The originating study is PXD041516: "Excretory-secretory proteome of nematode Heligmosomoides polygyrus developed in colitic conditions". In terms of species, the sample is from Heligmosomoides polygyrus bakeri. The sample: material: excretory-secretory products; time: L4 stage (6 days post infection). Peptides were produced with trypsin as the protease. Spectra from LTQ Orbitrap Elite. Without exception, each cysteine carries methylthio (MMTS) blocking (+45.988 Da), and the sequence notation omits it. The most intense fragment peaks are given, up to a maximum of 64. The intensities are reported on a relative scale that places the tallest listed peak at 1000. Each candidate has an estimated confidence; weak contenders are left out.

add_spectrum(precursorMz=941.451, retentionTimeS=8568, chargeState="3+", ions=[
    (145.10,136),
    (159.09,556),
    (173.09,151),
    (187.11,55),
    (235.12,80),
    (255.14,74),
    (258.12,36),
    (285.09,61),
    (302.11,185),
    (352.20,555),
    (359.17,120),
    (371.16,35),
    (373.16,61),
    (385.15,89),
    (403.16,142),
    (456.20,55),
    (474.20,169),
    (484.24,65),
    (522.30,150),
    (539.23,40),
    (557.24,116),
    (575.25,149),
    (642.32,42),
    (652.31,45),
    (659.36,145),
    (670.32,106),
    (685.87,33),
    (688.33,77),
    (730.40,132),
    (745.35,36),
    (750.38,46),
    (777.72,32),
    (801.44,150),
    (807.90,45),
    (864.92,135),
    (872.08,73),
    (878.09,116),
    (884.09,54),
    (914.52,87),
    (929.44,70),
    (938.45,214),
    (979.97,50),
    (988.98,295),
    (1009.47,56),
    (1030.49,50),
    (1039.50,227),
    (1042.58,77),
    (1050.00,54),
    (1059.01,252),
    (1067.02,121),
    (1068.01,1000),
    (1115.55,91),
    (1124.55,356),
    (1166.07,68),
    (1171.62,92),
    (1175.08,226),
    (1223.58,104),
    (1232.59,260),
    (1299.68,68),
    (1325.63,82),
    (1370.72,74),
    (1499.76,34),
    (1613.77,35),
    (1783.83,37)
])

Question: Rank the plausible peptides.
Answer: {"TAWDTLGTTFNDEAQQ[Deamidated]QLAAHGLPHV": "probable"}

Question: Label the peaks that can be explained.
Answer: 255.14 is y2; 352.20 is y3; 522.30 is y5; 659.36 is y6; 730.40 is y7; 801.44 is y8; 914.52 is y9; 1042.58 is y10; 1171.62 is y11; 1299.68 is y12; 1370.72 is y13; 685.87 is y13++; 1499.76 is y14; 750.38 is y14++; 807.90 is y15++; 864.92 is y16++; 938.45 is y17++; 988.98 is y18++; 1039.50 is y19++; 1068.01 is y20++; 1124.55 is y21++; 1175.08 is y22++; 1232.59 is y23++; 1325.63 is y24++; 884.09 is y24+++; 173.09 is b2; 359.17 is b3; 474.20 is b4; 575.25 is b5; 688.33 is b6; 745.35 is b7; 979.97 is y18-H2O++; 1030.49 is y19-H2O++; 1059.01 is y20-H2O++; 1115.55 is y21-H2O++; 1166.07 is y22-H2O++; 1223.58 is y23-H2O++; 557.24 is b5-H2O; 670.32 is b6-H2O; 929.44 is b9-H2O; 145.10 is a2; 235.12 is internal PH; 258.12 is internal AW; 302.11 is internal WD; 385.15 is internal WDT-H2O; 403.16 is internal WDT; 159.09 is imm W